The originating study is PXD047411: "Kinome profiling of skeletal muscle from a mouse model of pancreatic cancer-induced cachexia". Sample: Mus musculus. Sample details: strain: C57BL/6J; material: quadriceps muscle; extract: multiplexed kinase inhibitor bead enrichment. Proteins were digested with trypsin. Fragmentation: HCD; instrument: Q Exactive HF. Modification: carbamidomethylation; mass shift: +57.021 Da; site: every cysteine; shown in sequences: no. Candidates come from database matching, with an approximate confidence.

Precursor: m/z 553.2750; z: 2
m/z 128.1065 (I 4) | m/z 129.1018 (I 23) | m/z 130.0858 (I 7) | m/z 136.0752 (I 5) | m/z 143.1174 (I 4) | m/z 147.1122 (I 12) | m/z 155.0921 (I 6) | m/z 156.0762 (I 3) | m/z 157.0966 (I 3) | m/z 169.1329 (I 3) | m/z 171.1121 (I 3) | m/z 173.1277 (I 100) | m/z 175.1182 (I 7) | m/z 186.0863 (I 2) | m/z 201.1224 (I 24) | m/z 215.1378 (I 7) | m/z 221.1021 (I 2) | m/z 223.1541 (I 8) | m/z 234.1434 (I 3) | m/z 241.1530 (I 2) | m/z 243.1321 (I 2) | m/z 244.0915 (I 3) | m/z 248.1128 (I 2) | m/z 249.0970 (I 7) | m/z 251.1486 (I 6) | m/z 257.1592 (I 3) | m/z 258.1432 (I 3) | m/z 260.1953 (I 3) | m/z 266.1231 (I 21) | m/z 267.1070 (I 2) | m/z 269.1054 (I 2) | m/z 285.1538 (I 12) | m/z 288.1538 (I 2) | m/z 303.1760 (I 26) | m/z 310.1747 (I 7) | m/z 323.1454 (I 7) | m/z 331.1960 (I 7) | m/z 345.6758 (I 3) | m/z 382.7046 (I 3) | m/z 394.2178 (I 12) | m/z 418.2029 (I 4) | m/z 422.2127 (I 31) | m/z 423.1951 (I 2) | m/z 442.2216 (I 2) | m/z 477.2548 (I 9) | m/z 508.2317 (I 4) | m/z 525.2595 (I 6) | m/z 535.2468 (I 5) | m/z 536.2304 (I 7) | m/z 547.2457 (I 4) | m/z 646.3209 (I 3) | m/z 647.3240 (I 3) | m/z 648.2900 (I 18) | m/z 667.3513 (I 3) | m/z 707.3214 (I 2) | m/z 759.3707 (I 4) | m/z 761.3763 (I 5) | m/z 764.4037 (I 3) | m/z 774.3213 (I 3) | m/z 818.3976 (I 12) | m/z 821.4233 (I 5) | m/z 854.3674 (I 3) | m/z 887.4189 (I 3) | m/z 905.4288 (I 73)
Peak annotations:
* 175.1182 = y1+
* 303.1760 = y2+
* 418.2029 = y3+
* 547.2457 = y4+
* 648.2900 = y5+
* 761.3763 = y6+
* 818.3976 = y7+
* 905.4288 = y8+
* 201.1224 = b2+
* 288.1538 = b3+
* 887.4189 = y8-H2O+
* 173.1277 = a2+
* 143.1174 = internal-GL-CO
* 171.1121 = internal-GL
* 215.1378 = internal-LT
* 244.0915 = internal-DQ
* 258.1432 = internal-SGL
Peptide: TVSGLTEDQR
Confidence: 99%
Modified residues: none
Elemental formula: C44H76N14O19
Theoretical neutral mass: 1104.5411 Da
Explained intensity: 52%
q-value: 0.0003
Observed mass: 1104.535 Da